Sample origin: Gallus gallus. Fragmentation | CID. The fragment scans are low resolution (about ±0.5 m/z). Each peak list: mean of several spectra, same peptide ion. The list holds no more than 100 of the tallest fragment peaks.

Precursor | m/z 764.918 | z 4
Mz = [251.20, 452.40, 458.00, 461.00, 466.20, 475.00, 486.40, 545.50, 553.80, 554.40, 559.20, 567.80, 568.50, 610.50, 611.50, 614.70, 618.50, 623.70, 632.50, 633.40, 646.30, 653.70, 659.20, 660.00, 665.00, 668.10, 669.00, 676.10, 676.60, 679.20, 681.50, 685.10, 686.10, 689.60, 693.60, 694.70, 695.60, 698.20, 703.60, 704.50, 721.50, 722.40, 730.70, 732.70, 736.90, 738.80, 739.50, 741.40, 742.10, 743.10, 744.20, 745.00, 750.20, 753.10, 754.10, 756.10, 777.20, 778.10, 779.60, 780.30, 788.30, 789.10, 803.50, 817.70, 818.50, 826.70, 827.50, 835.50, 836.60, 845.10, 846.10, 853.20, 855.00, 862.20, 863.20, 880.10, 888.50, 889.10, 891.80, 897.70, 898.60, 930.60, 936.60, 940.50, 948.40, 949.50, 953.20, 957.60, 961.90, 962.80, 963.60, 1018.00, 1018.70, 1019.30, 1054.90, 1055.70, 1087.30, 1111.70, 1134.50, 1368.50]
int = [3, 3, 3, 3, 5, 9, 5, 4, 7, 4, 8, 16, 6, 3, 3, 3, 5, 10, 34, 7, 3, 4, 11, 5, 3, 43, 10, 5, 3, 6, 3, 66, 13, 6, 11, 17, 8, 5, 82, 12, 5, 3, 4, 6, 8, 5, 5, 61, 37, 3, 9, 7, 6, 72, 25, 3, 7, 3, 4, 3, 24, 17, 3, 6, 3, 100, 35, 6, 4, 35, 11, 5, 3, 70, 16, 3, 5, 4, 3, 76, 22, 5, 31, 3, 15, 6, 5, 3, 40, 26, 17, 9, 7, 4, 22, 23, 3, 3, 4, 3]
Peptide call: IHDKNLNIWEAAVALPLAFHSVMPNKK (99%)
Modified residues: none | Elemental formula: C141H222N38O36S | Explained intensity: 59% | Cleavages seen: 14 of 26 | Order taken from the database: I1-H2, D3-L6, P16-F19, S21-M23, P24-K27
Ions assigned: 826.70 y15++, 703.60 b12++, 897.70 y17++, 753.10 b13++, 862.20 y16++, 685.10 y12++, 741.40 y13++, 668.10 b11++, 961.90 y18++, 845.10 b15++, 632.50 b10++, 936.60 y25+++, 788.30 b14++, 1054.90 y19++, 567.80 b9++, 948.40 b8, 475.00 b8++, 949.50 b8 isotope, 835.50 b7, 486.40 y4, 721.50 b6, 836.60 b7 isotope, 1134.50 b9, 251.20 b2, 940.50 y8, 1111.70 y20++, 803.50 y7